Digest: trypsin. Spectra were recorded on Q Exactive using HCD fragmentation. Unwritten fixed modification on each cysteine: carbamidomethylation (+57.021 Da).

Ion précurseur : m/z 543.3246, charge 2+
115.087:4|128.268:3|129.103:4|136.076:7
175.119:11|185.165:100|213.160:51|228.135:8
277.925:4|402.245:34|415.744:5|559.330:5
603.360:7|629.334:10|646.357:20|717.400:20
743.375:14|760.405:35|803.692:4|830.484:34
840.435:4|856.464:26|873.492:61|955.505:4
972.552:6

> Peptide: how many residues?
Its length is 10 residues.

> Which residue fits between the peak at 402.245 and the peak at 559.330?
Gap 157.085: arginine (R) with citrullination, residue mass 157.085.

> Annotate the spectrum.
y1 = 175.119 | y4 = 402.245 | y5 = 559.330 | y6 = 646.357 | y7 = 760.405 | y8 = 873.492 | y9 = 972.552 | b2 = 213.160 | y6-NH3 = 629.334 | y7-NH3 = 743.375 | y8-NH3 = 856.464 | a2 = 185.165 | LN internal = 228.135

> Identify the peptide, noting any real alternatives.
- LVLNSR[Deamidated]GGLR (confidence 90%)

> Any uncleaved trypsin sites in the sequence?
The peptide contains none.